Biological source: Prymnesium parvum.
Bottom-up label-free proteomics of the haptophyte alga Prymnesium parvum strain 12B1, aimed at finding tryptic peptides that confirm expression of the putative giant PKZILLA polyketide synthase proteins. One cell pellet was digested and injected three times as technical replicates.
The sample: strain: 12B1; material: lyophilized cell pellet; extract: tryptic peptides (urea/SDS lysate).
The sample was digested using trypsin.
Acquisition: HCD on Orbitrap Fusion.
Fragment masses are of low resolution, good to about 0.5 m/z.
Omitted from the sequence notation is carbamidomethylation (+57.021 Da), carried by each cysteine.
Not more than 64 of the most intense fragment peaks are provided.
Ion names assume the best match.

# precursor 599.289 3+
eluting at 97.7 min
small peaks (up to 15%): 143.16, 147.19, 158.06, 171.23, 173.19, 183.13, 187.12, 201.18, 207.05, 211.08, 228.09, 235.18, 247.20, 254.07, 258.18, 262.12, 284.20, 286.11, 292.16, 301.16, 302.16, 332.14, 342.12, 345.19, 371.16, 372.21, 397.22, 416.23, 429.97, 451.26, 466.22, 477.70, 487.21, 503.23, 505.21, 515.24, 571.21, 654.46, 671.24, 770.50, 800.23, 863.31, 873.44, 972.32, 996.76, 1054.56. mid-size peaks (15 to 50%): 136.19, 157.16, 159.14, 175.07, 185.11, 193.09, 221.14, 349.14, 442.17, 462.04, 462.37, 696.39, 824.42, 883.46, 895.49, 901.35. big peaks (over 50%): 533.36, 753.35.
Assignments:
136.19 → imm Y
157.16 → a2 or y1-H2O
159.14 → imm W
175.07 → y1
185.11 → b2
262.12 → y2
332.14 → y3-NH3
349.14 → y3
371.16 → b3
442.17 → b8-H2O++
451.26 → b8++
462.37 → y4
477.70 → b9-H2O++
515.24 → y5-H2O
533.36 → y5
671.24 → b6
696.39 → y6
753.35 → y7
800.23 → b7
824.42 → y8
895.49 → y9
901.35 → b8
972.32 → b9
Rank 1: IAWNDAETAAGYALSSR
P(correct): 99%
Modified residues: none | Chemical formula: C78H118N22O27 | Intensity explained: 61% | Source protein: Propionyl-CoA carboxylase alpha chain, mitochondrial (AB1Y20_020097, A0AB34JU76) | Position in protein: 178-194 | Taxon: Prymnesium parvum | Precursor neutral mass: 1794.845 Da